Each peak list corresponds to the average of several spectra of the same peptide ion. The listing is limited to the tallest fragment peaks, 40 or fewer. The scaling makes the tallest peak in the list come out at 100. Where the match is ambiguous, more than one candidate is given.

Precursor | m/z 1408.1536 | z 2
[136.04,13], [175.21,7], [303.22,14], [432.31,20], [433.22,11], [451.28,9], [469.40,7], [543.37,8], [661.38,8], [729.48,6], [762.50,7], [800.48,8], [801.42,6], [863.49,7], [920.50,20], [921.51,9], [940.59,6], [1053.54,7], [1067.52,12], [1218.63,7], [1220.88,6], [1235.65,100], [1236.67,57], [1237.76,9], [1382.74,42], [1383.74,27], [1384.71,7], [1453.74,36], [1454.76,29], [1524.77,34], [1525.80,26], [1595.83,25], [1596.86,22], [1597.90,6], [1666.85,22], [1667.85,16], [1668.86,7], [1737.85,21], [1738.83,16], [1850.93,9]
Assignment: GFYTYDAFLAAAAAFPAFGTTGGDEQR (confident, 99%)
Fragment annotation:
Y immonium	136.04
y1	175.21
y2	303.22
y3	432.31
b4-H2O	451.28
b4	469.40
y6	661.38
b6-H2O	729.48
y7	762.50
b7-H2O	800.48
y8	863.49
y9	920.50
y9 iso1	921.51
y10	1067.52
y12-NH3	1218.63
y12	1235.65
y12 iso1	1236.67
y13	1382.74
y13 iso1	1383.74
y14	1453.74
y14 iso1	1454.76
y15	1524.77
y15 iso1	1525.80
y16	1595.83
y16 iso1	1596.86
y17	1666.85
y17 iso1	1667.85
y18	1737.85
y18 iso1	1738.83
y19	1850.93

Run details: The origin of the sample is Zea mays. The spectra were recorded with HCD fragmentation. Low-resolution MS/MS; allow 0.5 m/z on fragment masses.